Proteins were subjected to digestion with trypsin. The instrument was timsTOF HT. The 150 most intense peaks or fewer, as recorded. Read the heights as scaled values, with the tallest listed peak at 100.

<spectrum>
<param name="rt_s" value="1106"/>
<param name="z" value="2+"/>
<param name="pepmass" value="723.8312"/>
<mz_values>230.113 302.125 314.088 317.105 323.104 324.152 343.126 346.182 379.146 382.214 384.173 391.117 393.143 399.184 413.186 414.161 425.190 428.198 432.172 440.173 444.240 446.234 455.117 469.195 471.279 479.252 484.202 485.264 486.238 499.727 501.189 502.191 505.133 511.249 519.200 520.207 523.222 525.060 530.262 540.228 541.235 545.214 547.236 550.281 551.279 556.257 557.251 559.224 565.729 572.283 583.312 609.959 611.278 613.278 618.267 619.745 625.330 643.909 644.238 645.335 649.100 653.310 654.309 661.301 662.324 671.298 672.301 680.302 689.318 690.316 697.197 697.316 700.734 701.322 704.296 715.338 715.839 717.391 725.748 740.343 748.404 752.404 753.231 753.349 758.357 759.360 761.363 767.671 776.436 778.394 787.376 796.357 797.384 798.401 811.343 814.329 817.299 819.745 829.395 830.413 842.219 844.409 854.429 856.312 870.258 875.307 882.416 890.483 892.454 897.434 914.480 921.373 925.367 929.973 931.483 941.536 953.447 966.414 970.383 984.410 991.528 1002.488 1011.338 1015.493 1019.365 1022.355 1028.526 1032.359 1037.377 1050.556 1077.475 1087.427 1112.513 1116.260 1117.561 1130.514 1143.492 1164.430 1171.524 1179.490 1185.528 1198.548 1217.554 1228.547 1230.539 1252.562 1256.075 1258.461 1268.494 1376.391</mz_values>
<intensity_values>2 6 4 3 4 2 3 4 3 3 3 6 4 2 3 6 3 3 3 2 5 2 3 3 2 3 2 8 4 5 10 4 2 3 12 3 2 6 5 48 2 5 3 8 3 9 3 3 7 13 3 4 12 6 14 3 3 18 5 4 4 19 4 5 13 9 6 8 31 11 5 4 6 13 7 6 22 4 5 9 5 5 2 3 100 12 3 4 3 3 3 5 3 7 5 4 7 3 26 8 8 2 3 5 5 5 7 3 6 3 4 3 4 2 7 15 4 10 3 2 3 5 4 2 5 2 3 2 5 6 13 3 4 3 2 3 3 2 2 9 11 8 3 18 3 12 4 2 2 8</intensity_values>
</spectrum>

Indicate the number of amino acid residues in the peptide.
Residue count: 15.

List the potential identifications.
{"SAASSDVAPPETDIS": "confident, 99%"}

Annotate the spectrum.
b3 at 230.113, b6-H2O at 501.189, b6-H2O 13C at 502.191, b6 at 519.200, b6 13C at 520.207, internal PPETD at 540.228, internal PPETD 13C at 541.235, b7 at 618.267, internal PPETDI at 653.310, internal PPETDI 13C at 654.309, y6 at 661.301, b8-H2O at 671.298, b8-H2O 13C at 672.301, b8 at 689.318, b8 13C at 690.316, y7-H2O at 740.343, y7 at 758.357, y7 13C at 759.360, y8 at 829.395, y11-H2O at 1112.513, y11 at 1130.514, y12 at 1217.554, b13 at 1228.547

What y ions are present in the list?
y6, y7, y8, y11 and y12.

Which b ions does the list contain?
b3, b6, b7, b8 and b13.

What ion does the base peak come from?
The peak at m/z 758.357 is assigned to y7, which represents the last 7 residues (PPETDIS), charge 1+.